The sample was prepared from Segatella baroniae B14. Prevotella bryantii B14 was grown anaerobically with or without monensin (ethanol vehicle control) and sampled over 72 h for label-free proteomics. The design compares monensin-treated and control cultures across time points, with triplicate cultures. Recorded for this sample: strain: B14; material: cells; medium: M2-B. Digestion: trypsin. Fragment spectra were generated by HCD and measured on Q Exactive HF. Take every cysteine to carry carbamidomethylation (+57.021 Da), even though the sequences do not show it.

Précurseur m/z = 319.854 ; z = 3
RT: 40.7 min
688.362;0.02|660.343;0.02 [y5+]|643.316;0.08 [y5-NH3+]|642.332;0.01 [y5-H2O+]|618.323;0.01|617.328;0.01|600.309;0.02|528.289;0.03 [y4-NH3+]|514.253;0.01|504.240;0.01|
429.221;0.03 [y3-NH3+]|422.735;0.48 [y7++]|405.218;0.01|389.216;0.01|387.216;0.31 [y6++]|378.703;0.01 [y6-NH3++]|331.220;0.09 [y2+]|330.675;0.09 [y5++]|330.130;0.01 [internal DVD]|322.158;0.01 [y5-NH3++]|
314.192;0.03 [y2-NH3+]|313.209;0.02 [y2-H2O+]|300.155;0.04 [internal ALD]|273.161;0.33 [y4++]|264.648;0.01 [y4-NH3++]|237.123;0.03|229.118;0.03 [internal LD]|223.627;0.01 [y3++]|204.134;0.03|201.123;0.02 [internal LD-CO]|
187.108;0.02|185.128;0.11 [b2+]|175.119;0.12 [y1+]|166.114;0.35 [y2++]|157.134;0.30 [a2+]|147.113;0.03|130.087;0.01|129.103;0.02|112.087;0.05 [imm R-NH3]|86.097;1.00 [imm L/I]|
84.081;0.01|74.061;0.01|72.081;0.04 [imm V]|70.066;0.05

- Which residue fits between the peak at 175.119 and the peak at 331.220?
  A difference of 156.101 is observed; it matches arginine (R), residue mass 156.101.

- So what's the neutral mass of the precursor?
  Neutral mass = 3 × (m/z − 1.00728) = 956.540 Da.

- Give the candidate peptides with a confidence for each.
    LALDVDRR | 99%

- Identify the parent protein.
  Endopeptidase PepO (pepO, D8DYM9), residues 95 to 102.